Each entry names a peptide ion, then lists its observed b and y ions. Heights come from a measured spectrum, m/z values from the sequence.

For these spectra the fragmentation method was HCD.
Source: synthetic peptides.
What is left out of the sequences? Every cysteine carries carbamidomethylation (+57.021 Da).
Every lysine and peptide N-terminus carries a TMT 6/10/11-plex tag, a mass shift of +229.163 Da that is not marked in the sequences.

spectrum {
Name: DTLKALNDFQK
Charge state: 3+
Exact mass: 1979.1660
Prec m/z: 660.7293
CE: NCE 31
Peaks
345.1971/12.5 (b1)
376.2757/12.5 (y1)
446.2448/4.2 (b2)
458.7970/16.7 (b4++)
494.3156/20.8 (b5++)
504.3343/12.5 (y2)
550.8576/33.3 (b6++)
607.8791/20.8 (b7++)
665.3926/100.0 (b8++)
711.4294/8.3 (y8++)
738.9268/12.5 (b9++)
766.4297/12.5 (y4)
767.9715/8.3 (y9++)
802.9561/12.5 (b10++)
818.4954/25.0 (y10++)
880.4726/20.8 (y5)
993.5566/8.3 (y6)
1064.5938/8.3 (y7)
}

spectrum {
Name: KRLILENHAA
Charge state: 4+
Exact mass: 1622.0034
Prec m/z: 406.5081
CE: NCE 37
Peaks
161.0921/14.0 (y2)
248.5146/6.0 (b2+++)
286.2093/3.0 (b3+++)
294.2177/4.0 (b1++)
298.1510/2.0 (y3)
323.9040/4.0 (b4+++)
361.5987/8.0 (b5+++)
372.2682/4.0 (b2++)
404.6129/54.0 (b6+++)
428.8103/3.0 (b3++)
442.6272/100.0 (b7+++)
485.3523/11.0 (b4++)
541.8943/11.0 (b5++)
606.4156/51.0 (b6++)
663.4371/38.0 (b7++)
}

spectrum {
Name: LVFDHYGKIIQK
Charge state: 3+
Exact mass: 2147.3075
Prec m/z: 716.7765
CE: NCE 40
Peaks
343.2543/77.0 (b1)
376.2757/62.0 (y1)
421.2421/5.0 (b5++)
442.3227/41.0 (b2)
504.3343/33.0 (y2)
531.2845/2.0 (b7++)
544.3838/4.0 (y5++)
572.8945/18.0 (y6++)
589.3911/13.0 (b3)
617.4184/37.0 (y3)
654.4262/18.0 (y7++)
704.4180/100.0 (b4)
709.9135/21.0 (b8++)
722.9557/37.0 (y8++)
730.5024/23.0 (y4)
766.4555/12.0 (b9++)
780.4691/7.0 (y9++)
822.9975/5.0 (b10++)
841.4769/21.0 (b5)
854.0034/10.0 (y10++)
887.0268/3.0 (b11++)
903.5375/8.0 (y11++)
1004.5403/9.0 (b6)
1061.5618/7.0 (b7)
1144.7819/14.0 (y6)
1307.8451/6.0 (y7)
1444.9041/2.0 (y8)
}

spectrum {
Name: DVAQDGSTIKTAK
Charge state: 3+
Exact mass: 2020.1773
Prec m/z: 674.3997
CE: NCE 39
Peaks
345.1971/100.0 (b1)
376.2757/34.0 (y1)
444.2656/44.0 (b2)
447.3128/25.0 (y2)
453.3128/20.0 (y4++)
509.8549/13.0 (y5++)
515.3027/31.0 (b3)
548.3605/37.0 (y3)
560.3787/8.0 (y6++)
603.8947/4.0 (y7++)
632.4055/61.0 (y8++)
643.3613/14.0 (b4)
689.9189/8.0 (y9++)
737.4193/10.0 (b10++)
753.9482/8.0 (y10++)
758.3882/41.0 (b5)
787.9431/5.0 (b11++)
789.4668/15.0 (y11++)
815.4097/4.0 (b6)
823.4617/5.0 (b12++)
839.0010/10.0 (y12++)
902.4417/6.0 (b7)
905.6184/9.0 (y4)
1003.4894/6.0 (b8)
1018.7025/3.0 (y5)
1116.5735/3.0 (b9)
1119.7501/1.0 (y6)
1263.8037/1.0 (y8)
1378.8306/2.0 (y9)
}

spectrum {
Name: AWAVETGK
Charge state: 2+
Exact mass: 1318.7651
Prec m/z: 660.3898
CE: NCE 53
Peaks
301.2073/100.0 (b1)
376.2757/13.0 (y1)
433.2972/10.0 (y2)
487.2866/43.0 (b2)
534.3448/8.0 (y3)
558.3237/28.0 (b3)
657.3922/4.0 (b4)
663.3875/3.0 (y4)
762.4559/1.0 (y5)
786.4348/2.0 (b5)
}